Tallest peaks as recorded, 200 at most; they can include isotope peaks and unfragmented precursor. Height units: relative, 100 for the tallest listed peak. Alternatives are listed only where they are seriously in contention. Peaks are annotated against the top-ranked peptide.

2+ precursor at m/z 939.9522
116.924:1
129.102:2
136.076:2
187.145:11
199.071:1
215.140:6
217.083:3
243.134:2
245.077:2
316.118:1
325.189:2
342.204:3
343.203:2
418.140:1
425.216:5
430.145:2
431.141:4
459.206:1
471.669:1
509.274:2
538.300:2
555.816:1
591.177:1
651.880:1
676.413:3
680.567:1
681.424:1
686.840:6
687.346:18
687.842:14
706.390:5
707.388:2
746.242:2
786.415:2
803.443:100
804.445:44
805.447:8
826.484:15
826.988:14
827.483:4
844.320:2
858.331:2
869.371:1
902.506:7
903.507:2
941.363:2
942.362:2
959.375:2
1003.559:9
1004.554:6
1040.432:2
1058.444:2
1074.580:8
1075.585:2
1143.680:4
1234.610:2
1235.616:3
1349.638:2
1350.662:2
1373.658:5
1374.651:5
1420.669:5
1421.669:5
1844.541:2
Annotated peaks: 425.22 -> y3, 538.30 -> y4, 706.39 -> y6, 803.44 -> y7, 902.51 -> y8, 1003.56 -> y9, 1074.58 -> y10, 1234.61 -> y11, 1349.64 -> y12, 1420.67 -> y13, 215.14 -> b2, 459.21 -> b4, 786.42 -> y7-NH3, 858.33 -> b8-H2O, 959.38 -> b9-H2O, 1058.44 -> b10-H2O, 187.15 -> a2, 217.08 -> int(N[Deamidated]E-CO), 245.08 -> int(N[Deamidated]E), 418.14 -> int(ADC[Carbamidomethyl]A), 431.14 -> int(N[Deamidated]EAD), 136.08 -> immonium Y, 707.39 -> y6 iso1, 804.45 -> y7 iso1, 805.45 -> y7 iso2, 903.51 -> y8 iso1, 1075.59 -> y10 iso1, 1235.62 -> y11 iso1, 1421.67 -> y13 iso1
Assignment: TLN[Deamidated]EADC[Carbamidomethyl]ATVPPAIRSY (secure, 99%)
PTMs: deamidation on N3 and carbamidomethylation on C7 | Molecular formula: C80H127N21O29S | Error: +3.7 ppm | Bonds covered: 11 of 16 | Protein match: Succinate dehydrogenase [ubiquinone] flavoprotein subunit, mitochondrial (SDHA, P31040) | Organism: Homo sapiens | Neutral mass: 1877.890 Da

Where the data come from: Sampled organism(s): Homo sapiens. Conditions of this sample: material: colorectal tissue, microdissected cells (FFPE); clinical group: adenoma. Precursors were fragmented using HCD.